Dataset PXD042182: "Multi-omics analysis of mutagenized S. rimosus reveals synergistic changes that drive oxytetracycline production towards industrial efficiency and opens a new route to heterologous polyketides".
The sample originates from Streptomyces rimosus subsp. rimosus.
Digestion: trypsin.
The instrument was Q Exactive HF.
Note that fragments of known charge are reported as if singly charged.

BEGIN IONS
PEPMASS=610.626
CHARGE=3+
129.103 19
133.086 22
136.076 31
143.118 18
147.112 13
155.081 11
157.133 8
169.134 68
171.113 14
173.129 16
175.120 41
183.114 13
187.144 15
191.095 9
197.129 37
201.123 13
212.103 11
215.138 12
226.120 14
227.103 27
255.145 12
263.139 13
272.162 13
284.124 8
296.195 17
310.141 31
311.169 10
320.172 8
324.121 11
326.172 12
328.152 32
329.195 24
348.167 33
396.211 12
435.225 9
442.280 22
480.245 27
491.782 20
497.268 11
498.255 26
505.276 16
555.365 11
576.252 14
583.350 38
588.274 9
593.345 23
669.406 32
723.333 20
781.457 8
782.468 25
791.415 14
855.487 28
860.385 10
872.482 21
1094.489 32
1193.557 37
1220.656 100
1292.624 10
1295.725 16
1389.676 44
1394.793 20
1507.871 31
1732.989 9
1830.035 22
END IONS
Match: EDPVPVVSFHFGC[Carbamidomethyl]PSR (99%)
Mods: carbamidomethylation on C13
Bonds covered: 8 of 15
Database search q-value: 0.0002
Protein match: Propionate 3-nitronate monooxygenase (SRIMR7_27410, A0ABY3Z6D8)
Protein positions: 105-120
Taxon: Streptomyces rimosus
Precursor neutral mass: 1828.856 Da
Marked peaks: 175.12 = y1, 576.25 = y5, 723.33 = y6, 860.39 = y7, 1094.49 = y9, 1193.56 = y10, 1292.62 = y11, 1389.68 = y12, 588.27 = y10-H2O^2, 324.12 = b3-H2O